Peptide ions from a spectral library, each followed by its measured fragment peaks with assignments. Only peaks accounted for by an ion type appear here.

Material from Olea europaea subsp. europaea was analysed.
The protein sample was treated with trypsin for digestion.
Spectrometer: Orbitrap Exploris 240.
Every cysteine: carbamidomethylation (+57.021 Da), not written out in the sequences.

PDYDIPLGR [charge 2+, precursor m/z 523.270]
136.075 [69.6] (Y immonium)
175.119 [69.0] (y1)
185.092 [60.8] (a2)
213.086 [85.9] (b2)
425.252 [19.0] (y4-NH3)
442.276 [100.0] (y4)
491.172 [36.9] (b4)
555.360 [78.0] (y5)
670.391 [32.0] (y6)
833.450 [61.4] (y7)
948.471 [87.7] (y8)
Conf.: very strong

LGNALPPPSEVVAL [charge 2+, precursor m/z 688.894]
132.102 [43.5] (y1)
171.113 [33.3] (b2)
203.138 [59.9] (y2)
243.109 [46.1] (internal GNA)
285.155 [59.9] (b3)
314.136 [15.1] (internal PSE)
328.198 [30.1] (a4)
339.165 [24.5] (b4-NH3)
356.193 [63.6] (b4)
411.187 [17.3] (internal PPSE)
413.202 [21.1] (internal PSEV)
441.284 [31.1] (a5)
452.249 [25.7] (b5-NH3)
469.275 [35.7] (b5)
508.238 [83.8] (internal PPPSE)
510.258 [15.6] (internal PPSEV)
566.334 [14.1] (b6)
607.309 [99.9] (internal PPPSEV)
811.457 [53.0] (y8)
908.517 [100.0] (y9)
976.508 [41.2] (b10)
1075.584 [32.4] (b11)
Conf.: very strong

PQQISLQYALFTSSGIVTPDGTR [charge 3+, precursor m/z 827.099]
120.081 [99.9] (F immonium)
136.076 [87.7] (Y immonium)
333.191 [48.8] (y3)
431.190 [23.9] (y4-NH3)
467.264 [21.7] (b4)
545.268 [25.5] (y5)
646.319 [34.8] (y6)
745.388 [55.2] (y7)
795.437 [46.0] (b7)
915.484 [73.8] (y9)
1002.526 [48.8] (y10)
1029.550 [45.2] (b9)
1089.548 [28.2] (y11)
1142.637 [100.0] (b10)
1337.676 [23.4] (y13)
Conf.: very strong

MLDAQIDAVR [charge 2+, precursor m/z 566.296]
159.076 [2.5] (internal DA-CO)
175.119 [13.3] (y1)
187.071 [4.4] (internal DA)
200.103 [3.5] (internal AQ)
217.137 [100.0] (a2)
229.119 [6.0] (internal LD)
245.131 [14.2] (b2)
257.160 [1.8] (y2-NH3)
274.187 [2.5] (y2)
286.139 [1.2] (internal DAV)
300.154 [2.9] (internal LDA)
315.129 [6.8] (internal DAQ)
342.192 [2.1] (y6-H2O^2)
345.224 [23.8] (y3)
360.158 [16.5] (b3)
428.216 [3.3] (internal LDAQ)
431.196 [2.2] (b4)
443.227 [1.8] (y4-NH3)
460.251 [13.4] (y4)
559.252 [1.3] (b5)
573.335 [22.6] (y5)
683.388 [2.2] (y6-H2O)
684.372 [6.7] (y6-NH3)
701.393 [22.4] (y6)
772.430 [36.7] (y7)
869.447 [2.7] (y8-H2O)
870.431 [6.3] (y8-NH3)
887.457 [99.3] (y8)
1000.541 [15.8] (y9)
Conf.: very strong

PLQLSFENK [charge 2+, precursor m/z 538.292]
120.081 [26.5] (F immonium)
129.102 [35.6] (y1-H2O)
130.086 [7.4] (y1-NH3)
147.113 [13.6] (y1)
183.149 [100.0] (a2)
207.113 [3.7] (internal SF-CO)
211.144 [31.9] (b2)
214.154 [3.6] (internal LQ-CO)
235.107 [7.0] (internal SF)
242.151 [14.0] (internal LQ)
244.128 [9.1] (y2-NH3)
249.124 [3.6] (internal FE-CO)
261.155 [30.9] (y2)
277.119 [5.2] (internal FE)
329.182 [2.4] (internal QLS)
339.202 [34.7] (b3)
364.151 [4.9] (internal SFE)
372.189 [8.6] (y3-H2O)
373.169 [2.2] (y3-NH3)
390.200 [7.9] (y3)
424.220 [3.1] (y7-H2O^2)
452.285 [4.5] (b4)
477.237 [2.5] (internal LSFE)
607.273 [2.6] (y5-NH3)
624.297 [33.4] (y5)
737.383 [32.1] (y6)
847.429 [11.5] (y7-H2O)
848.415 [29.5] (y7-NH3)
865.443 [26.1] (y7)
978.526 [22.8] (y8)
Conf.: very strong

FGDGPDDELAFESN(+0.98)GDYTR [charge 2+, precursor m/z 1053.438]
120.081 [32.2] (F immonium)
175.120 [25.3] (y1)
439.230 [40.7] (y3)
611.277 [47.2] (y5)
726.312 [26.5] (y6)
813.339 [66.1] (y7)
942.380 [61.9] (y8)
1089.447 [79.2] (y9)
1160.485 [100.0] (y10)
1273.562 [47.7] (y11)
1402.619 [27.5] (y12)
Conf.: very strong